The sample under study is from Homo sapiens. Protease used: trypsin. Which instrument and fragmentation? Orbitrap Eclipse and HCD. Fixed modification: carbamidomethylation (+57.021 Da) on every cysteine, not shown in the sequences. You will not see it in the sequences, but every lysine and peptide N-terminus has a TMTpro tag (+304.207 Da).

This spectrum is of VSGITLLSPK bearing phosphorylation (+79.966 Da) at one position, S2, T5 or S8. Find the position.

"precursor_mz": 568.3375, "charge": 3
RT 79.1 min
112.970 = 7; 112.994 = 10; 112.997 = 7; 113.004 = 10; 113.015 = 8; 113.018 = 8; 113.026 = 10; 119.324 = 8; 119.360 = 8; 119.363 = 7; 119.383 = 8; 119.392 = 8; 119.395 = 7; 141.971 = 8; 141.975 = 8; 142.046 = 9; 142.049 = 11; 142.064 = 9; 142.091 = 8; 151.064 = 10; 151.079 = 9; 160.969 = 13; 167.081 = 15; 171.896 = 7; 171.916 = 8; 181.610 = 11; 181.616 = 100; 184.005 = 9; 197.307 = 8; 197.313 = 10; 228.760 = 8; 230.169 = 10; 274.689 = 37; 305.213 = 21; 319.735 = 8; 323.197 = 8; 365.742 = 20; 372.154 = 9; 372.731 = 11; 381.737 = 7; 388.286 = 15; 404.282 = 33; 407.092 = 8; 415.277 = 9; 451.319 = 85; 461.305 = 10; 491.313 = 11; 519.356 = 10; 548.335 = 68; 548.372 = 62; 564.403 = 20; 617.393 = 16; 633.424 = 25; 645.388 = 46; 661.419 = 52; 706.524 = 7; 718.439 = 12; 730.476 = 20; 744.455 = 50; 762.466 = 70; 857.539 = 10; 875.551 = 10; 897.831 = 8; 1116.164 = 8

It is on S8, making the peptide VSGITLLS[+79.9663]PK. On the basis of b5 at 762.466 and b6 at 875.551, the site that fits is S8, not T5. S8 accounts for b3 at 548.335, b4 at 661.419 and b5 at 762.466, which S2 cannot do.

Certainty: 0.99
Assigned peaks: y2++ at 274.689, cleaved tag at 305.213, y4-H3PO4++ at 365.742, b1 at 404.282, y1 at 451.319, b2 at 491.313, b3 at 548.335, y2 at 548.372, y3-H3PO4 at 617.393, a4 at 633.424, b4 at 661.419, y4-H3PO4 at 730.476, b5-H2O at 744.455, b5 at 762.466, b6-H2O at 857.539, b6 at 875.551